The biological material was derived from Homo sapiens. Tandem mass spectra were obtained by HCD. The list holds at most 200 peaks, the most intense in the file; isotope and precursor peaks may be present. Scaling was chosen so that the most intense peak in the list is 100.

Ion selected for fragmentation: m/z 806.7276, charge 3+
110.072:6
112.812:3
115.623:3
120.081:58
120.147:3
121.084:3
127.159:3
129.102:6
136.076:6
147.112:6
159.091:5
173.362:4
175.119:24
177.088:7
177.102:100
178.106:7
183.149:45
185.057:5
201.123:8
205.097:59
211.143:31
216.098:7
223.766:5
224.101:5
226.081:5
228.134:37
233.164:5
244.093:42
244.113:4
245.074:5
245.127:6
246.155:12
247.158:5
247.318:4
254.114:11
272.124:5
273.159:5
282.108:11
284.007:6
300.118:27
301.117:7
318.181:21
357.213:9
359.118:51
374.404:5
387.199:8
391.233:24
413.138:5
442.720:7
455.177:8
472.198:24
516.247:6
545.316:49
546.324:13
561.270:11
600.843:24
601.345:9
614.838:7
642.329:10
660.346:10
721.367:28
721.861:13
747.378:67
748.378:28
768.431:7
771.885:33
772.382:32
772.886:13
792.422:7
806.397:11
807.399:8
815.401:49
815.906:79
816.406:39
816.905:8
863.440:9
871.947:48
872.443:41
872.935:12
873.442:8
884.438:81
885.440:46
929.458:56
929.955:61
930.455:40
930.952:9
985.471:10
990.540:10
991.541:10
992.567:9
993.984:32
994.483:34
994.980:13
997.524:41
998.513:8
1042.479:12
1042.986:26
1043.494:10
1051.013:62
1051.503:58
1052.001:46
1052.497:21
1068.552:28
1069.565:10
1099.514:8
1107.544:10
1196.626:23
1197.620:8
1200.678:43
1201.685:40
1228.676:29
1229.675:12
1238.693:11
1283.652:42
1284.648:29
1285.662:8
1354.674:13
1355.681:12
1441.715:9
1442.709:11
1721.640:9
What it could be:
  (+43.01)-FINEDLSTTASQALHSDWLAR (prob. 98%)
Precursor mass error: -0.1 ppm | Explained intensity: 27% | Protein's organism: Homo sapiens | Neutral mass: 2417.161 Da
Assignments: imm(H) 110.07, imm(F) 120.08, imm(F) isotope 121.08, imm(W) 159.09, y1 175.12, y2 246.16, y4++ 273.16, internal NED 359.12, y7++ 442.72, y4 545.32, y11++ 642.33, y5 660.35, y6 747.38, y6 isotope 748.38, y7 884.44, y7 isotope 885.44, y8 997.52, y9 1068.55, y9 isotope 1069.57, y10 1196.63, y10 isotope 1197.62, y11 1283.65, y11 isotope 1284.65, y11 2nd isotope 1285.66, y12 1354.67, y12 isotope 1355.68